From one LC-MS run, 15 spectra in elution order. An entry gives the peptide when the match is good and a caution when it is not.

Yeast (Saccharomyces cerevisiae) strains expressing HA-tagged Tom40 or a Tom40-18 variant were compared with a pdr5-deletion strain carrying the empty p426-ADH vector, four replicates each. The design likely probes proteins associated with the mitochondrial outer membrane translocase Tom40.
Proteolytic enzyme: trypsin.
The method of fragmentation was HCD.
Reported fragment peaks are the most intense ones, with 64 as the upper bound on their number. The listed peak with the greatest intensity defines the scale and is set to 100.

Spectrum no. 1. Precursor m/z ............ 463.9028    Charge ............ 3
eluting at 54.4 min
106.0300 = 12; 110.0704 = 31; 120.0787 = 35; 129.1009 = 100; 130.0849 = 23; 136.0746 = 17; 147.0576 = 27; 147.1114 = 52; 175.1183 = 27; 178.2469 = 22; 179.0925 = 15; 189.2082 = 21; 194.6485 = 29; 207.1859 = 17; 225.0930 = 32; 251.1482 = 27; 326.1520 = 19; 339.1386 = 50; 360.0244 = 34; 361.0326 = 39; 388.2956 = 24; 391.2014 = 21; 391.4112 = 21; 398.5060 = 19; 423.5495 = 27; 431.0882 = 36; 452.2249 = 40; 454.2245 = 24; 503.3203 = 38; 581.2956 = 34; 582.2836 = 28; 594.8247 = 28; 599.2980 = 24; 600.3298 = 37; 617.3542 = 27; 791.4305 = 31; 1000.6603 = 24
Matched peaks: y1 147.1114; y3 388.2956; y3^2 194.6485; y4 503.3203; y5 617.3542; y9^2 594.8247; b3 339.1386; b4 452.2249; b5 599.2980; y1-H2O 129.1009; y1-NH3 130.0849; y5-NH3 600.3298; Imm-H 110.0704; Imm-F 120.0787
Proposed peptides:
- NSHIFC[+71.0371]NDLKK | 0.90

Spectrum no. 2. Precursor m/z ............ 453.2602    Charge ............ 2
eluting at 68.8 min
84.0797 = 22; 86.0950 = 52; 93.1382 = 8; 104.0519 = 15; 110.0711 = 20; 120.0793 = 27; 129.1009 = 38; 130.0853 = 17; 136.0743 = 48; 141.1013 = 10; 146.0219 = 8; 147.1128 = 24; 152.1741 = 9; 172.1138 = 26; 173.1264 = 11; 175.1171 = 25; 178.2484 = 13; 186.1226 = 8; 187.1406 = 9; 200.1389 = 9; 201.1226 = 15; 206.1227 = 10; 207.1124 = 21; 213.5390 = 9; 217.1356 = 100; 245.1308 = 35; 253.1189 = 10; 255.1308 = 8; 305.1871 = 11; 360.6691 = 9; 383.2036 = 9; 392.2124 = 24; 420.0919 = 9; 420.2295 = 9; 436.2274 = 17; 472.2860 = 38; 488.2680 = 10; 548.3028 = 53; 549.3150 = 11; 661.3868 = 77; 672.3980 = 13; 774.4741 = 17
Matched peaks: y1 147.1128; y3 305.1871; y4 392.2124; y6 548.3028; y7 661.3868; y8 774.4741; b2 245.1308; y1-H2O 129.1009; y1-NH3 130.0853; a2 217.1356; Imm-K-NH3 84.0797; Imm-L/I 86.0950; Imm-M 104.0519
Proposed peptides:
- MLIGVSGTK | 0.99
Modifications: none

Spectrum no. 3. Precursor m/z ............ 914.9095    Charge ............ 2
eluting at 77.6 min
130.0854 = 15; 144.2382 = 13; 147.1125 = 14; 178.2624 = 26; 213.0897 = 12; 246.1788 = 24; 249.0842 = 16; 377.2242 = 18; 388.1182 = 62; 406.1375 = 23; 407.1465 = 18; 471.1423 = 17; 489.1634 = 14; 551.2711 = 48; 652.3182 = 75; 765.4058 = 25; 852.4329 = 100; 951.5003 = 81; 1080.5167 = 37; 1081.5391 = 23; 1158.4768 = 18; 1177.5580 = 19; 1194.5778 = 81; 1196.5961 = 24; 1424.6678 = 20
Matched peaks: y1 147.1125; y2 246.1788; y3 377.2242; y4 551.2711; y5 652.3182; y6 765.4058; y7 852.4329; y8 951.5003; y10 1194.5778; y1-NH3 130.0854; y10-NH3 1177.5580; b3-H2O 388.1182; b4-H2O 489.1634
Proposed peptides:
- EEM[+15.9949]TQNEVSITC[+71.0371]MVK | 0.90

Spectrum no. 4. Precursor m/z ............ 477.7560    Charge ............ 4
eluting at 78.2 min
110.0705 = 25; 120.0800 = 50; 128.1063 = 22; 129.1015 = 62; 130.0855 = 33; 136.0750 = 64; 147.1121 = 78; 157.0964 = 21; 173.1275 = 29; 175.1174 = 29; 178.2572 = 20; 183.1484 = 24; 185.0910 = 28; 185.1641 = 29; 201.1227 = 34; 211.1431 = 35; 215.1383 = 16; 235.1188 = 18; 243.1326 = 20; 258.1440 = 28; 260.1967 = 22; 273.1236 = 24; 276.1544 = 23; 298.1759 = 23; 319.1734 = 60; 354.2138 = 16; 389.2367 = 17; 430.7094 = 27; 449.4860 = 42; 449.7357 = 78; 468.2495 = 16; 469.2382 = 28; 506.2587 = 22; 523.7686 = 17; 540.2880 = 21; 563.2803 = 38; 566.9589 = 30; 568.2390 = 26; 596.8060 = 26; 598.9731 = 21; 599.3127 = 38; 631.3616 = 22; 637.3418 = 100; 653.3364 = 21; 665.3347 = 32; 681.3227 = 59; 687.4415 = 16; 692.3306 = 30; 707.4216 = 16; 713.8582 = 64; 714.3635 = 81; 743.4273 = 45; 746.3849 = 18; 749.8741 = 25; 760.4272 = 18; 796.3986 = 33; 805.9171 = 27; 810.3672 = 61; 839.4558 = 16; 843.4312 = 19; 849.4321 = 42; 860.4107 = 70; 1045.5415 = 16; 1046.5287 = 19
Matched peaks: y1 147.1121; y4 506.2587; y5 563.2803; y6 692.3306; y8 860.4107; y8^2 430.7094; y11^2 596.8060; y12^2 665.3347; y13^2 713.8582; y15^2 805.9171; y16^2 849.4321; y17^3 598.9731; y17^4 449.4860; b2 211.1431; b3 298.1759; b14^3 468.2495; y1-H2O 129.1015; y1-NH3 130.0855; a2 183.1484; internal-GKPA 354.2138; Imm-H 110.0705; Imm-F 120.0800; y17^4+i 449.7357; y17^3+i 599.3127; y13^2+i 714.3635
Proposed peptides:
- IPSLAPHFGKPAEGPFDK | 0.99
Modifications: none

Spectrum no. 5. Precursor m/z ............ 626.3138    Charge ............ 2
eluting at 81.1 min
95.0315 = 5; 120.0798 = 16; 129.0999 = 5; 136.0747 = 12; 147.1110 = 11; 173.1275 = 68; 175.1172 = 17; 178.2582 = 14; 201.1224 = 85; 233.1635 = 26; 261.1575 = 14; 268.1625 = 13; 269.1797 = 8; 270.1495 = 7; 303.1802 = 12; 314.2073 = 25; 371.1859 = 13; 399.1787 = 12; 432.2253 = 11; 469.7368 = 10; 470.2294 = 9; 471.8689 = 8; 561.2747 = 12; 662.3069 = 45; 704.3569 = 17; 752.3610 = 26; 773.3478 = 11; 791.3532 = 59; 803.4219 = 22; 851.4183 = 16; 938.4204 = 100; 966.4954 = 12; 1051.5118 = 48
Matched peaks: y1 175.1172; y2 303.1802; y3 432.2253; y5 662.3069; y6 791.3532; y7 938.4204; y8 1051.5118; b2 201.1224; b3 314.2073; y6-H2O 773.3478; a2 173.1275; internal-LF-CO 233.1635; internal-LF 261.1575; Imm-F 120.0798
Proposed peptides:
- SLLFETEEQR | 0.99
Modifications: none

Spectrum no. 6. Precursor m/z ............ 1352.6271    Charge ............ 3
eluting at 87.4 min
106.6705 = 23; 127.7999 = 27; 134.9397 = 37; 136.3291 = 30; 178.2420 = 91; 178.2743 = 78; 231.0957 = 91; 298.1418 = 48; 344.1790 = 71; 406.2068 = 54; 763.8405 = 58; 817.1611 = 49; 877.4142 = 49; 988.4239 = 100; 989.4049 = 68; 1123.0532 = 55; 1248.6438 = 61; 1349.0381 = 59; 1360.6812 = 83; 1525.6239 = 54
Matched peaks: y4 406.2068; y10 988.4239; y14 1525.6239; b2 231.0957; b3 344.1790; b12 1360.6812
Proposed peptides:
- TEILPHVNDEVLPAEYELNQPEPEHC[+71.0371]PGPESDMAGK | 0.60

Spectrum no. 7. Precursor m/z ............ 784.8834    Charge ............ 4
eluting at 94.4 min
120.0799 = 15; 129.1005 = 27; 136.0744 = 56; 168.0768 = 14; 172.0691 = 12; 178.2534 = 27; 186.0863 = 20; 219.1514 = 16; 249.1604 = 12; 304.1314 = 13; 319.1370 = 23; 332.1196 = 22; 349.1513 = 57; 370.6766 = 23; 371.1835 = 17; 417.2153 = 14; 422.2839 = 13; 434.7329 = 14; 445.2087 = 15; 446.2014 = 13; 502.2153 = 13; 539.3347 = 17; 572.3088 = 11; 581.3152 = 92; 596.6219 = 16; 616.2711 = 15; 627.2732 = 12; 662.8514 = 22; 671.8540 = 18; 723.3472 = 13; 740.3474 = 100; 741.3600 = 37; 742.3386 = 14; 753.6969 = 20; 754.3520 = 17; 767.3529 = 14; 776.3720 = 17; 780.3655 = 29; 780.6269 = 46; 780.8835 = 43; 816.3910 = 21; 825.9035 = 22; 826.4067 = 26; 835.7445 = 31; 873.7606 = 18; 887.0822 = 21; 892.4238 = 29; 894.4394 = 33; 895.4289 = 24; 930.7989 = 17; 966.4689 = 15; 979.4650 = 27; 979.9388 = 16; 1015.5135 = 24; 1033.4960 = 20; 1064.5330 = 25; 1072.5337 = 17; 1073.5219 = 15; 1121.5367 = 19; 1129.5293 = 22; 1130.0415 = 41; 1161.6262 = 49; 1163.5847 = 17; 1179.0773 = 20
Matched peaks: y6 740.3474; y6^2 370.6766; y7^2 434.7329; y10 1161.6262; y10^2 581.3152; y11^2 662.8514; y13^2 825.9035; y14^2 894.4394; y14^3 596.6219; y16^2 1015.5135; y17^2 1072.5337; y18^2 1129.5293; y19^2 1179.0773; y22^3 892.4238; b2 186.0863; b3 349.1513; b7 780.3655; y1-H2O 129.1005; b2-H2O 168.0768; b3-NH3 332.1196; b4-NH3 445.2087; b6-NH3 616.2711; b14-H2O^2 816.3910; b16-H2O^2 979.4650; b16-NH3^2 979.9388; parent-NH3^4 780.6269; internal-GNF 319.1370; Imm-F 120.0799; Imm-Y 136.0744; parent-NH3^4+i 780.8835; y13^2+i 826.4067
Proposed peptides:
- QGYLGNFVNNEIHYYYPPVKPQGC[+71.0371]HK | 0.90

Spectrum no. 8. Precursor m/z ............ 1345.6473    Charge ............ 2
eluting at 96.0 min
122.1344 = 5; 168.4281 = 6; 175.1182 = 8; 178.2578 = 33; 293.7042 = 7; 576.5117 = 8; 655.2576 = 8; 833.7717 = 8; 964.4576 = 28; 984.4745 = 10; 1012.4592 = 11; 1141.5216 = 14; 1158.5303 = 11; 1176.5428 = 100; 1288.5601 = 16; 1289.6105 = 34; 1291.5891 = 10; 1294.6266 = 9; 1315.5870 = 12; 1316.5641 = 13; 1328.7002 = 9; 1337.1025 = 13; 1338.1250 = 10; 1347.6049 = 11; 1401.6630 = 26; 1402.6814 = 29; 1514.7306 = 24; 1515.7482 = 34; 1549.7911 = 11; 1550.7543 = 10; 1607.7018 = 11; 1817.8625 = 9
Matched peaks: y1 175.1182; y8 964.4576; y10 1176.5428; y11 1289.6105; y12 1402.6814; y13 1549.7911; b10 1012.4592; b11 1141.5216; b12 1288.5601; b13 1401.6630; b14 1514.7306; y10-H2O 1158.5303; a10 984.4745; parent-NH3^2 1337.1025
Proposed peptides:
- ITSQASSAEHEFLIPDSASWQMVR | 0.90
Modifications: none

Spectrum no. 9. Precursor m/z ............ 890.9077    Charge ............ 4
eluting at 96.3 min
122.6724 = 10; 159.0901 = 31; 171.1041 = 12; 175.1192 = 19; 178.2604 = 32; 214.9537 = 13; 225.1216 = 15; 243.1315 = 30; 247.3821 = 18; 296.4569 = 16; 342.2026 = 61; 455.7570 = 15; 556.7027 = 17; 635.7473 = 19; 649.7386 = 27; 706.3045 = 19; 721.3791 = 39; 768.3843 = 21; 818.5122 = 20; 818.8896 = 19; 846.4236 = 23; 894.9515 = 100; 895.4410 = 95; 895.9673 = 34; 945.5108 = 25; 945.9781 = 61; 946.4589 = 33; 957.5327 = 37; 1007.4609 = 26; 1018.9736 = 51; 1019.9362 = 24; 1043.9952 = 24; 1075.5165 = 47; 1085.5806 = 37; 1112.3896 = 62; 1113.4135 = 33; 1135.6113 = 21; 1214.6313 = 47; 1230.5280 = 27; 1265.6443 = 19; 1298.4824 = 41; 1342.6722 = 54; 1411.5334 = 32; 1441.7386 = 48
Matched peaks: y1 175.1192; y14^2 768.3843; y16^2 846.4236; y17^2 894.9515; y19^2 1018.9736; y20^2 1075.5165; b10 1112.3896; b10^2 556.7027; b11 1298.4824; b11^2 649.7386; b12 1411.5334; Imm-W 159.0901
Proposed peptides:
- DM[+15.9949]GGRDEGYDWLIM[+15.9949]TPGVGLDDKGDALGQQYR | 0.90
Modifications: oxidation on M2 and oxidation on M14

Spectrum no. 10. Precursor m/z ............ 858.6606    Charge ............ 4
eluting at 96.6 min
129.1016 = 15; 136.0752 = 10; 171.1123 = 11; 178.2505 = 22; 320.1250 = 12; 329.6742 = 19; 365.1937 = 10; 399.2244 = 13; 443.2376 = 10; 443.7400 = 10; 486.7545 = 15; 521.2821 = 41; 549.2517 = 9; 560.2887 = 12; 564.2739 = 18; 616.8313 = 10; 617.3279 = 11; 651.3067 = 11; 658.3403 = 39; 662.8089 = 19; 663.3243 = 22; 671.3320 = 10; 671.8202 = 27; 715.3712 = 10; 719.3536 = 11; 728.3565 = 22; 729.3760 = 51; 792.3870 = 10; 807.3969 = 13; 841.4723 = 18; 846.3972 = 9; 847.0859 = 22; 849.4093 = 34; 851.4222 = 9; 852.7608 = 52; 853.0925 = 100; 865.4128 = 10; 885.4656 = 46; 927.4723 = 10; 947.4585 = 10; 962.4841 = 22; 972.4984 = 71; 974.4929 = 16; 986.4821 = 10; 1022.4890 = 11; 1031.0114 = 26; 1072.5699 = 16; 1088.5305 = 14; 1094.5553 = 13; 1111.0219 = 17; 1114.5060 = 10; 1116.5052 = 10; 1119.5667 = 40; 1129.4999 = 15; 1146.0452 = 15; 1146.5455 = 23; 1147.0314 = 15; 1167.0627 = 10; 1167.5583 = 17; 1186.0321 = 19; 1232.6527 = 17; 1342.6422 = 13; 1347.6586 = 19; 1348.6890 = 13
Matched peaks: y4 564.2739; y6 792.3870; y7 849.4093; y8 962.4841; y16^2 974.4929; b11 1116.5052; b21^2 1129.4999; b22^2 1186.0321; Imm-Y 136.0752
Proposed peptides:
- VSHGVFEGSSEEPAALMNHDYIVLGEVYPER | 0.90
Modifications: none

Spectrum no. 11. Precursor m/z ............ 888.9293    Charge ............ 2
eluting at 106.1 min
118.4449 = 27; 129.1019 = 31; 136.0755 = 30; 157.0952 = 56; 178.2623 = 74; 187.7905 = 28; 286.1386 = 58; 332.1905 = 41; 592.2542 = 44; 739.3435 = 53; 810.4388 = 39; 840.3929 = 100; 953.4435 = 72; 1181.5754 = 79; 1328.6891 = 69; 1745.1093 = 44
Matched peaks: y3 332.1905; y6 739.3435; y7 840.3929; y10 1181.5754; b2 157.0952; b3 286.1386; a2 129.1019; Imm-Y 136.0755
Proposed peptides:
- GVEYFEVITFEMGQK | 0.90
Modifications: none

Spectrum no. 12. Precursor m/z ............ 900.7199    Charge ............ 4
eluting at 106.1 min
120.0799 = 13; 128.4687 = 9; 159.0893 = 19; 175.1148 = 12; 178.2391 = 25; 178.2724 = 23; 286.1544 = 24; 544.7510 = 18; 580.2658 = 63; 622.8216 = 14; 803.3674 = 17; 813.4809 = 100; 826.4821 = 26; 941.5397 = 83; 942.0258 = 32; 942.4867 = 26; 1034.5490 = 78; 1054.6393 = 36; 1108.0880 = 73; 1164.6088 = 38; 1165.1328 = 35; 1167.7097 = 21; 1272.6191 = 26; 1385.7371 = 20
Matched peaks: y7 813.4809; y14^2 826.4821; y17^2 1034.5490; y18^2 1108.0880; b2 286.1544; b9^2 544.7510; b10^2 580.2658; b11 1272.6191; Imm-F 120.0799; Imm-W 159.0893
Proposed peptides:
- VWNKPSDM[+15.9949]NALIFWDDNELQLLKPSLVLER | 0.90
Modifications: oxidation on M8

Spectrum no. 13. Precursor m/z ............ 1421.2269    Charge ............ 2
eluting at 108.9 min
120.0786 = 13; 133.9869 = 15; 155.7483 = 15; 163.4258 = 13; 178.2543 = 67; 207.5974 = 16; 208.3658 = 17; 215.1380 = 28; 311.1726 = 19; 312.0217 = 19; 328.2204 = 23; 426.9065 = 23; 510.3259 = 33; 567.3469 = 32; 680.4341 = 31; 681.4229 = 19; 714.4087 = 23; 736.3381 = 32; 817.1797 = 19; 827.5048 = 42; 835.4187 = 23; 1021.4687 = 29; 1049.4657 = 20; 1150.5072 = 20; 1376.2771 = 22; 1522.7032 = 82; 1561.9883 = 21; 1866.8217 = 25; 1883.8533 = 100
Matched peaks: y7 736.3381; y8 835.4187; y10 1021.4687; y11 1150.5072; y14 1522.7032; y17 1883.8533; b2 215.1380; b3 328.2204; y17-NH3 1866.8217; b6-H2O 567.3469; b7-H2O 680.4341; b8-H2O 827.5048; Imm-F 120.0786
Proposed peptides:
- TIIVASLFLPYTPQFEADVTNSDTAK | 0.90
Modifications: none

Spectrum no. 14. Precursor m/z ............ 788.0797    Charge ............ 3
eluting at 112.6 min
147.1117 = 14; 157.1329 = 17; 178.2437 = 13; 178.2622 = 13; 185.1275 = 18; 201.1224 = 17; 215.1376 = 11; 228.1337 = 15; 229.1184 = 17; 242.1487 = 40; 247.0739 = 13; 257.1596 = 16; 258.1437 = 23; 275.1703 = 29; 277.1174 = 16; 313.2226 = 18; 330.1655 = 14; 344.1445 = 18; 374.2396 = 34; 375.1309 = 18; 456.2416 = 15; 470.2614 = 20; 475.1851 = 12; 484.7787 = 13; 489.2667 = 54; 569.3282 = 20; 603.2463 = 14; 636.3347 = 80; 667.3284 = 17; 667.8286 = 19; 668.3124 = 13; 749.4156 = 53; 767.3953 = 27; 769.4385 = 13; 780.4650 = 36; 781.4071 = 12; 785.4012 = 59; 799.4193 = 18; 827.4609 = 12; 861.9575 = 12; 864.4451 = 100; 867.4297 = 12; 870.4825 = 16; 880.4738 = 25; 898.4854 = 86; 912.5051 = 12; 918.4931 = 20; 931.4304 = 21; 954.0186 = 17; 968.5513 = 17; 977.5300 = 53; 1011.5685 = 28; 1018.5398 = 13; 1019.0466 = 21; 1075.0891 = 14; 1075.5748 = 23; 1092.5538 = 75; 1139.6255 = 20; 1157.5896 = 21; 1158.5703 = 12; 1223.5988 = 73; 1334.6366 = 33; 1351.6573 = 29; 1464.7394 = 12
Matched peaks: y1 147.1117; y2 275.1703; y3 374.2396; y4 489.2667; y5 636.3347; y6 749.4156; y7 864.4451; y8 977.5300; y9 1092.5538; y10 1223.5988; y11 1351.6573; y12 1464.7394; b2 185.1275; b3 242.1487; b5 470.2614; b6 569.3282; b8 785.4012; b9 898.4854; b10 1011.5685; b11 1139.6255; y2-H2O 257.1596; y2-NH3 258.1437; y11-NH3 1334.6366; y11-H2O^2 667.3284; b8-H2O 767.3953; b9-H2O 880.4738; a2 157.1329; internal-VE-CO 201.1224; internal-VQ 228.1337; internal-VE 229.1184; internal-MD 247.0739; internal-SEL 330.1655; internal-DLD 344.1445; internal-QMD 375.1309; internal-MDLD 475.1851; y11-H2O^2+i 667.8286
Proposed peptides:
- LAGVEVSELIQMDLDLFDVQK | 0.99
Modifications: none

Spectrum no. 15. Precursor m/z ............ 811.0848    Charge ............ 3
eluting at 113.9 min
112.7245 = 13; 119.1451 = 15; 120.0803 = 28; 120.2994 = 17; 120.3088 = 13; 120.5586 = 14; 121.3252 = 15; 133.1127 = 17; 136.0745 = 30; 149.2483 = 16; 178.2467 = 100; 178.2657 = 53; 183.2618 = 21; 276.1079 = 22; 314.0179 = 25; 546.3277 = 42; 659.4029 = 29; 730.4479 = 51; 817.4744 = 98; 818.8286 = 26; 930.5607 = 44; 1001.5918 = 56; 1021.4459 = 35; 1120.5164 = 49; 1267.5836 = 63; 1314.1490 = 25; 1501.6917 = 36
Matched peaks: y6 546.3277; y7 659.4029; y8 730.4479; y9 817.4744; y10 930.5607; y11 1001.5918; b9 1021.4459; b10 1120.5164; b11 1267.5836; b13 1501.6917; Imm-F 120.0803; Imm-Y 136.0745
Proposed peptides:
- KDSAFIEDDVFYAISALAASLGK | 0.90
Modifications: none